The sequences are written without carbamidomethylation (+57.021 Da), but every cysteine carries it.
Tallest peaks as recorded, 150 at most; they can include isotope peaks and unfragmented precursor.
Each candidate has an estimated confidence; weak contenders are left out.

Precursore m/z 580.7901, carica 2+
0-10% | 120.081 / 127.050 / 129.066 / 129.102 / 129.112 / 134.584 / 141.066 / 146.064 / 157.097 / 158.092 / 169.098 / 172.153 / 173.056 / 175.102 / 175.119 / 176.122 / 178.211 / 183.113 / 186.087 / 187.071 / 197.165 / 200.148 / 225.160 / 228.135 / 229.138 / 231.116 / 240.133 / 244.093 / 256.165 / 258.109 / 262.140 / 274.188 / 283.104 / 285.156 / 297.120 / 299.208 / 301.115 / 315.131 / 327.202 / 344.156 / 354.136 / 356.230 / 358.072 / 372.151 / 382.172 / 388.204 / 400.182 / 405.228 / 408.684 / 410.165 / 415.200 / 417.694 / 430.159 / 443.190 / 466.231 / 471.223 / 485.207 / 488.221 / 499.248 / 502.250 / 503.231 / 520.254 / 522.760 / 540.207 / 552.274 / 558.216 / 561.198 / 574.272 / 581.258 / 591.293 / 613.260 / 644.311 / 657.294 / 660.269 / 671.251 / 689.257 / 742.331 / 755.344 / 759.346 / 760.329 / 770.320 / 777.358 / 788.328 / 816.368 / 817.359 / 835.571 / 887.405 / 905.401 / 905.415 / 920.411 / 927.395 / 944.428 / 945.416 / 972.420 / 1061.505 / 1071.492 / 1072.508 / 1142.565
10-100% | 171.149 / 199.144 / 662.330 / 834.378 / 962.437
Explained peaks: y1 (175.12), y2 (274.19), y3 (405.23), y4 (520.25), y5 (591.29), y6 (662.33), y7 (777.36), y8 (834.38), y8^2 (417.69), y9 (905.42), y10 (962.44), y11 (1061.51), b2 (199.14), b3 (256.17), b4 (327.20), b6 (499.25), y1-NH3 (158.09), y3-NH3 (388.20), y4-H2O (502.25), y4-NH3 (503.23), y5-NH3 (574.27), y7-H2O (759.35), y7-NH3 (760.33), y8-H2O (816.37), y8-NH3 (817.36), y8-H2O^2 (408.68), y10-H2O (944.43), y10-NH3 (945.42), b7-H2O (552.27), a2 (171.15), a4 (299.21), int GA (129.07), int VG-CO (129.10), int VG (157.10), int GD (173.06), int GAG (186.09), int DA (187.07), int VGA (228.14), int MV (231.12), int AGD (244.09), int DAA (258.11), int VGAG (285.16), int GAGD (301.12), int AGDA (315.13), immonium R (129.11), a2 iso1 (172.15), y1 iso1 (176.12), b2 iso1 (200.15), int VGA iso1 (229.14)
Proposed peptide: VVGAGDAADMVR (0.99)
Elemental formula: C47H81N15O17S
Theoretical neutral mass: 1159.5656 Da
Precursor error: +0.1 ppm
Bond coverage: 11 of 11
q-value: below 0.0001
Protein match: Talin-1 isoform X1 (LOC113499982, A0A7E5W6Y1)
Protein positions: 833-844
Precursor neutral mass: 1159.566 Da
Stretches of unproven order: none

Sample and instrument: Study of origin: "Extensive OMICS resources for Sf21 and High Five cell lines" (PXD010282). Species listed for the study: Spodoptera frugiperda and Trichoplusia ni. Enzymatic digestion was performed using trypsin. The peak lists were processed by MaxQuant, which moves fragments of known charge to their 1+ m/z.